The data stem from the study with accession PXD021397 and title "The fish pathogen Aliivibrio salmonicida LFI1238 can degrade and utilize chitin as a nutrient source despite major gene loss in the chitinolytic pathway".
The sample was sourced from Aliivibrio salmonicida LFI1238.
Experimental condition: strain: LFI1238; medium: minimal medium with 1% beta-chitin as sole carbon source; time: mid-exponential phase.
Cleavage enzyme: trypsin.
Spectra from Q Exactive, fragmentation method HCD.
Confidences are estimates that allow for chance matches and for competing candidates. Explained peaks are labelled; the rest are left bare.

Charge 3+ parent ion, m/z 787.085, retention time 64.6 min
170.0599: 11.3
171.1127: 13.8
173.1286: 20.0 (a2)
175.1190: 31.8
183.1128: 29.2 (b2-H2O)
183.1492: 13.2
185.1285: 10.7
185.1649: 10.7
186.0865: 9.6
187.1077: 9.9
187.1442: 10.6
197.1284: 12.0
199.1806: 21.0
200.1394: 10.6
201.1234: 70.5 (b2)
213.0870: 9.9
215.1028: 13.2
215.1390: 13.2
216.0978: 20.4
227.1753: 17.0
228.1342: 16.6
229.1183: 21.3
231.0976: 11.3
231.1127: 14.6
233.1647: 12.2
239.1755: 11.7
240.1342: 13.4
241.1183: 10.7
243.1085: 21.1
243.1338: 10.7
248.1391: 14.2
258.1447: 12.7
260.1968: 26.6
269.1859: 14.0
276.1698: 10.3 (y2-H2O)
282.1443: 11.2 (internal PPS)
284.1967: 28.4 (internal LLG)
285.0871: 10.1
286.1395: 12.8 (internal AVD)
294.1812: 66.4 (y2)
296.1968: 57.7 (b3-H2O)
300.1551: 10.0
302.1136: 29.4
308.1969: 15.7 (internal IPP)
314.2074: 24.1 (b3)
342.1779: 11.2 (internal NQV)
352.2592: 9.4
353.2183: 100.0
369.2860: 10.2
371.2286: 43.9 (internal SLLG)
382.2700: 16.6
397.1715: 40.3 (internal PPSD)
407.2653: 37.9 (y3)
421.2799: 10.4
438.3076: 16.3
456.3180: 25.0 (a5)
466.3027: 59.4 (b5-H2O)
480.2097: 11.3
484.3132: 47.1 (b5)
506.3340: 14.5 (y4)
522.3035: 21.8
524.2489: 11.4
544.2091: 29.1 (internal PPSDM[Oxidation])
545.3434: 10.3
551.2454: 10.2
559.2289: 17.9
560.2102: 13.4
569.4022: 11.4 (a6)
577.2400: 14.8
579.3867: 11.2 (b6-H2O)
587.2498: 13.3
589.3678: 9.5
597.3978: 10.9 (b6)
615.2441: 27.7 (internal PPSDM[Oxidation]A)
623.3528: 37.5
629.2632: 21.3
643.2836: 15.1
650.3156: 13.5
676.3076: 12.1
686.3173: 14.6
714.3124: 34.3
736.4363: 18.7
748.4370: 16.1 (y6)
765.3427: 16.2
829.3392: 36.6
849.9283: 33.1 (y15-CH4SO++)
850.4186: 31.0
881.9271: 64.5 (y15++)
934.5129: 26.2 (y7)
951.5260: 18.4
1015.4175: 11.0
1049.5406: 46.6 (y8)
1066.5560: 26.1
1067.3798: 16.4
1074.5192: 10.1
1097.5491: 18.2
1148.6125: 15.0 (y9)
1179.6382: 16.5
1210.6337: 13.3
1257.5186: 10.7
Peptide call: ISLLGIPPSDM[Oxidation]AVDWNQVIFK
Confidence: 98%
PTMs: oxidation on M11; Chemical formula: C109H171N25O31S; Matched intensity: 44%; Bonds covered: 11 of 20; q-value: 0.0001; From protein: L-threonine 3-dehydrogenase (tdh, B6ESA4); Position in protein: 261-281; Organism: Aliivibrio salmonicida; Measured neutral mass: 2358.233 Da; Stretches of unproven order: I1-S2, L4-G5, P7-A12, N16-Q17, F20-K21
Likely co-fragmented peptide: QFWDVVDGLYNTELFNKDNNGEWVLK (4+), giving y2 260.1968, y4 545.3434, b4 577.2400, b5 676.3076, y9 1074.5192